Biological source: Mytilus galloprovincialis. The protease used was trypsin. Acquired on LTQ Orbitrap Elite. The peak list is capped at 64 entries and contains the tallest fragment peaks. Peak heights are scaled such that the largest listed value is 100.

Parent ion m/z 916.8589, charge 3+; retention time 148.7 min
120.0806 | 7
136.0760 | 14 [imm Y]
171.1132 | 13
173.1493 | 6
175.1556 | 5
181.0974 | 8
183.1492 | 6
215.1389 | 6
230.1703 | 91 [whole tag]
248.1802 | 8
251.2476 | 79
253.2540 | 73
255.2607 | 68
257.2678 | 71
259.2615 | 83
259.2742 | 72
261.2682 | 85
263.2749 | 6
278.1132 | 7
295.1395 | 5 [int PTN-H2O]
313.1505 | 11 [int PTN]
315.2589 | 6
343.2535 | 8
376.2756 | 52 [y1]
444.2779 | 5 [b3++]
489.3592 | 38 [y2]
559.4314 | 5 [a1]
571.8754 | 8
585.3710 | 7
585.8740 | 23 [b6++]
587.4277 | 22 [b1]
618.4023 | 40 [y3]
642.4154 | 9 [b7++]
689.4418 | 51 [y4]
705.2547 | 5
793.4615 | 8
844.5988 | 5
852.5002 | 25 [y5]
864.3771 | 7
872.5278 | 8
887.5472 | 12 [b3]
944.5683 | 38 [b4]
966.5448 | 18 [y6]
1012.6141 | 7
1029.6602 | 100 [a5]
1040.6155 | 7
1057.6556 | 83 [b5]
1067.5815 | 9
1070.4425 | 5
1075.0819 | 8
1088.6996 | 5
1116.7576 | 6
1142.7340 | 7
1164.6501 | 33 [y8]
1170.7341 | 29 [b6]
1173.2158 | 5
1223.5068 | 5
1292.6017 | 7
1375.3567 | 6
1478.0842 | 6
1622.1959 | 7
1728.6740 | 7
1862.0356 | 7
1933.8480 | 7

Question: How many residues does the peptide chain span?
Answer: The peptide is 18 residues long.

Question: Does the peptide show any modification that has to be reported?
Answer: Yes, namely a TMT 6/10/11-plex tag on the N-terminus, a TMT 6/10/11-plex tag on K1 and a TMT 6/10/11-plex tag on K18.

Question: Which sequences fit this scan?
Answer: (+229.16)-K(+229.16)WNGLLIEGDPTNYAELK(+229.16) (confidence 99%)

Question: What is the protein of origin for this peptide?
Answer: Methyltransferase FkbM domain-containing protein (MGAL_10B033827, A0A8B6GUC3), residues 186 to 203.

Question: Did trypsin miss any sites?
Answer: The sequence shows 1: after K1.

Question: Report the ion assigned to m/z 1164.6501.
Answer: The signal at m/z 1164.6501 is annotated y8: the last 8 residues (PTNYAELK), charge 1+.

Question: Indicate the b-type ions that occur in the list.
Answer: b1, b3, b4, b5, b6 and b7.